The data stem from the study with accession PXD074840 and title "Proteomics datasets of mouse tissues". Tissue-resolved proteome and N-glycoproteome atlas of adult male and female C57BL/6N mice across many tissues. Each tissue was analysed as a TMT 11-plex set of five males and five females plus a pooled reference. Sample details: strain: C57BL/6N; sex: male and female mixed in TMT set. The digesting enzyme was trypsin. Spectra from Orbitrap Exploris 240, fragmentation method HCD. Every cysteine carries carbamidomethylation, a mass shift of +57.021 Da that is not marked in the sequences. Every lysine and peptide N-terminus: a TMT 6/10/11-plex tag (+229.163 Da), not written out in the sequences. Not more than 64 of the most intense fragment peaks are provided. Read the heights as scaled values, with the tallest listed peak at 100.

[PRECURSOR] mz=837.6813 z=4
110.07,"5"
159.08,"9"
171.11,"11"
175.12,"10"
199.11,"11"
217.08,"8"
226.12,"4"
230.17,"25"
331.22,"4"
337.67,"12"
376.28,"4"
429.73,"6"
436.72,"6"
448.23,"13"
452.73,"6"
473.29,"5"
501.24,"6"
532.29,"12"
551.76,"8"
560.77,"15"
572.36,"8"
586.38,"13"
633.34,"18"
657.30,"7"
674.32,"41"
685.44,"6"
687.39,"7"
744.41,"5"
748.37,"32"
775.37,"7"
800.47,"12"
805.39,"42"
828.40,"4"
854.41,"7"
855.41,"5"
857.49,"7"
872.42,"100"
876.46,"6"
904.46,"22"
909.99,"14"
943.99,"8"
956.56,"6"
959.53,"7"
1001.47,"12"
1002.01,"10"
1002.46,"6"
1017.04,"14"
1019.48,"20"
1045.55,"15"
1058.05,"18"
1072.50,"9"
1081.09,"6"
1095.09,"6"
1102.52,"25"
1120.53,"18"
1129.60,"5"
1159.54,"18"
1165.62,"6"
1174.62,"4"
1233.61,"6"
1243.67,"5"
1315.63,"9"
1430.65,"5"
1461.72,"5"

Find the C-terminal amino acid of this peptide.
Arginine, R.

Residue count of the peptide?
The peptide is 27 residues long.

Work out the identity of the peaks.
{"175.12": "y1", "448.23": "y3", "674.32": "y5", "337.67": "y5(2+)", "775.37": "y6", "872.42": "y7", "436.72": "y7(2+)", "1001.47": "y8", "501.24": "y8(2+)", "1072.50": "y9", "1159.54": "y10", "1315.63": "y12", "1430.65": "y13", "943.99": "y15(2+)", "1058.05": "y17(2+)", "331.22": "b1", "532.29": "b3", "633.34": "b4", "748.37": "b5", "805.39": "b6", "904.46": "b7", "1019.48": "b8", "1120.53": "b9", "1233.61": "b10", "1461.72": "b12", "909.99": "b13(2+)", "959.53": "b14(2+)", "1017.04": "b15(2+)", "1045.55": "b16(2+)", "1095.09": "b17(2+)", "657.30": "y5-NH3", "854.41": "y7-H2O", "855.41": "y7-NH3", "1002.46": "b8-NH3", "1102.52": "b9-H2O", "1129.60": "b18-H2O(2+)", "1165.62": "b19-NH3(2+)", "876.46": "a7", "159.08": "internal-SA", "171.11": "internal-PT-CO", "199.11": "internal-PT", "217.08": "internal-TN[+0.9840]", "473.29": "internal-DK", "572.36": "internal-DKV", "586.38": "internal-LDK", "685.44": "internal-LDKV", "687.39": "internal-DKVD", "230.17": "tag ion"}

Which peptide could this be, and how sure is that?
- TSNTN[+0.9840]GVDTILDKVDGVSAEPTPESWR - very strong, 99%

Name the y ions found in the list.
y1, y3, y5, y6, y7, y8, y9, y10, y12, y13, y15 and y17.

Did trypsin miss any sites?
missed=1; after K13.

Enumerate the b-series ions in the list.
b1, b3, b4, b5, b6, b7, b8, b9, b10, b12, b13, b14, b15, b16 and b17.